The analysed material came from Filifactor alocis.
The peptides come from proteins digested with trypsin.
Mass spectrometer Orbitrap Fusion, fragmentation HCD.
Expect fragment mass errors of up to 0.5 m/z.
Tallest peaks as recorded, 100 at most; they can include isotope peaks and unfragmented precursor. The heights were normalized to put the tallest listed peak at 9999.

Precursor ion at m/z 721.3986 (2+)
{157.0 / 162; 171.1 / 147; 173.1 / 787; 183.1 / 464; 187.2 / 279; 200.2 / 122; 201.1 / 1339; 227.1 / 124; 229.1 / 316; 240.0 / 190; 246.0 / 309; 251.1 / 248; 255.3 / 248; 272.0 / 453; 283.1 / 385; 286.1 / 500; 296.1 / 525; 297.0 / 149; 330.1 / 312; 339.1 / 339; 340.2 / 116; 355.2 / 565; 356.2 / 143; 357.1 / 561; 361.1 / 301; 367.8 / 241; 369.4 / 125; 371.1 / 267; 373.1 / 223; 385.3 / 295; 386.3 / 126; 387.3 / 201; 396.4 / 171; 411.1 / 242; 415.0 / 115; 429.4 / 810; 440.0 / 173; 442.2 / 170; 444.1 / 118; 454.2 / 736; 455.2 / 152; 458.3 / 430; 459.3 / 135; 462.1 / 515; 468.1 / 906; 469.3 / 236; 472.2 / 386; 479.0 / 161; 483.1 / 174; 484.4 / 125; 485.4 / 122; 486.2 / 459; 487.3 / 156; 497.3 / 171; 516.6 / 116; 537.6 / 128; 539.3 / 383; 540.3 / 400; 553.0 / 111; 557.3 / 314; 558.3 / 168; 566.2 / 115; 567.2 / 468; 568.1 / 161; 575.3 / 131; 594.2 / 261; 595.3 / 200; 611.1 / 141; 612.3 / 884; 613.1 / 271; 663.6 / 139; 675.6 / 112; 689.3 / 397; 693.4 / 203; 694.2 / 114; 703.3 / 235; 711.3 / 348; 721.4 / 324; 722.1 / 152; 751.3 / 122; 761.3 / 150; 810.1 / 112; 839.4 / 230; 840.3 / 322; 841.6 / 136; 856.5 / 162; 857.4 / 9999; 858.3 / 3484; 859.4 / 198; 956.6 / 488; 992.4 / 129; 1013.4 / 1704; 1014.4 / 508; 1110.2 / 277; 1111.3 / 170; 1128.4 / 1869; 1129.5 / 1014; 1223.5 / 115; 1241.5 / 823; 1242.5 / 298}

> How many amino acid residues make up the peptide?
14 residues long.

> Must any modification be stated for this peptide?
No reportable modification.

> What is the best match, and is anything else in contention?
VTIDGVPANLTDVK
Chance of being right: 0.99

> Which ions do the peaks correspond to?
857.4 = y8; 858.3 = y8 isotope; 1128.4 = y11; 1013.4 = y10; 201.1 = b2; 1129.5 = y11 isotope; 468.1 = b5-H2O; 612.3 = y12-H2O^2+; 1241.5 = y12; 429.4 = y8^2+ or b4; 173.1 = a2; 296.1 = b3-H2O; 462.1 = y4; 1014.4 = y10 isotope; 286.1 = a3; 956.6 = y9; 567.2 = b6-H2O; 183.1 = b2-H2O; 486.2 = b5; 458.3 = a5; 689.3 = y6; 840.3 = y8-NH3; 229.1 = y2-NH3; 246.0 = y2; 361.1 = y3; 1242.5 = y12 isotope; 411.1 = b4-H2O; 469.3 = b5-H2O isotope; 568.1 = b6-H2O isotope; 487.3 = b5 isotope

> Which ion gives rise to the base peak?
m/z 857.4 is y8: the last 8 residues (PANLTDVK), charge 1+.